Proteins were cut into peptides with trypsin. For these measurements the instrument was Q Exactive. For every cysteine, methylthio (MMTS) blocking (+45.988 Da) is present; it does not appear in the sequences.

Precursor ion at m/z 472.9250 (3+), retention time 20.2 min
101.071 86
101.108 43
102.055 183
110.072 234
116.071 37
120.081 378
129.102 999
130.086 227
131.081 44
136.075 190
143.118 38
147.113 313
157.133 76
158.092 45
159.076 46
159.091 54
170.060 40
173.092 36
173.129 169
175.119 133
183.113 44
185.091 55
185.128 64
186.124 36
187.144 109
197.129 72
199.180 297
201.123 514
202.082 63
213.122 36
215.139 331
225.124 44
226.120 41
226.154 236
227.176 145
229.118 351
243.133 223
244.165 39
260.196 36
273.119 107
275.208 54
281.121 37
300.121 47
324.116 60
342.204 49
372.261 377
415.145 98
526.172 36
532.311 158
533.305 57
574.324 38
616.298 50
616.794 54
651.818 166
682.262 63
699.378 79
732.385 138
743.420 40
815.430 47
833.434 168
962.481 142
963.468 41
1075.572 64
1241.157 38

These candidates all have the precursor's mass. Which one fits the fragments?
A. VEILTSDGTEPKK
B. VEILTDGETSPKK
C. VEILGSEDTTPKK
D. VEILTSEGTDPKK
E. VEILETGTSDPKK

Candidate E. Count the b and y ions that match: 8 for A, 7 for B, 7 for C, 7 for D and 10 for E.

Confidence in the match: very strong
Peak annotations:
129.102	y_1-18
201.123	a_2
372.261	y_3
229.118	b_2
147.113	y_1
130.086	y_1-17
102.055	immonium E
833.434	y_8
962.481	y_9
732.385	y_7
1075.572	y_10
275.208	y_2
342.204	b_3
300.121	internal-SDP
815.430	y_8-18
101.108	immonium K
574.324	y_5